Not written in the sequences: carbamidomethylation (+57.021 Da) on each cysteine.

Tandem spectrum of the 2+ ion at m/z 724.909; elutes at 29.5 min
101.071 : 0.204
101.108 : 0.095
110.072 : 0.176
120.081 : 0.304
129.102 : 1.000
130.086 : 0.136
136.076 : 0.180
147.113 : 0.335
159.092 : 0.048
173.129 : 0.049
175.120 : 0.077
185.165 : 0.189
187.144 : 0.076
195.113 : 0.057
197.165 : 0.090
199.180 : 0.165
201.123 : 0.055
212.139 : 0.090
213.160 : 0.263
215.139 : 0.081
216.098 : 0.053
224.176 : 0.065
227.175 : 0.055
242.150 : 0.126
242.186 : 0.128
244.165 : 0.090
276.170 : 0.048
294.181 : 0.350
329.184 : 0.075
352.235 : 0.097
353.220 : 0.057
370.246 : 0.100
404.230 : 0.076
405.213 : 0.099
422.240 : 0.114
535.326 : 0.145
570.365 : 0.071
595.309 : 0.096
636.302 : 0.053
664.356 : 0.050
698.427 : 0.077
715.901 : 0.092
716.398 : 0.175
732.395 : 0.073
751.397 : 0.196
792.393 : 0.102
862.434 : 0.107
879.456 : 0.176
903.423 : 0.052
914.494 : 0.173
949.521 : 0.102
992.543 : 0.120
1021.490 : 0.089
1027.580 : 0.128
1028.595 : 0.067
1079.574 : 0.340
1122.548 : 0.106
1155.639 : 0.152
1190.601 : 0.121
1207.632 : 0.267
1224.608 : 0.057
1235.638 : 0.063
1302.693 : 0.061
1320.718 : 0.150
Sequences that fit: {"KLQSLQSELQFK": "99%"}
PTMs: none; Formula: C65H109N17O20; Cleavages seen: 10 of 11; From protein: ATR-interacting protein (ATRIP, Q8WXE1); Protein positions: 184-195; Species: Homo sapiens; Residues the ladder does not order: S7-E8
Labelled peaks:
147.113: y1
294.181: y2
422.240: y3
535.326: y4
751.397: y6
879.456: y7
992.543: y8
1079.574: y9
1207.632: y10
1320.718: y11
242.186: b2
370.246: b3
570.365: b5
698.427: b6
914.494: b8
1027.580: b9
1155.639: b10
1302.693: b11
129.102: y1-H2O
130.086: y1-NH3
276.170: y2-H2O
404.230: y3-H2O
405.213: y3-NH3
862.434: y7-NH3
1190.601: y10-NH3
595.309: y10-H2O++
224.176: b2-H2O
352.235: b3-H2O
353.220: b3-NH3
101.108: a1
715.901: precursor-H2O++
716.398: precursor-NH3++
173.129: SL-CO internal
201.123: SL internal
216.098: QS internal
242.150: LQ internal
329.184: LQS internal
101.071: imm(Q)
120.081: imm(F)

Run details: The material is from Homo sapiens. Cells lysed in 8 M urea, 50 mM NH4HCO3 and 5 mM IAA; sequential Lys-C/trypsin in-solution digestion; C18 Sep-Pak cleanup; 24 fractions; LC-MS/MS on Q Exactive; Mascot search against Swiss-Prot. Recorded for this sample: run type: fraction series; strain: MHCC97H; material: cells; health: hepatocellular carcinoma; method: Q Exactive, data-dependent LC-MS/MS; fraction: fraction 9. Ions fragmented via HCD.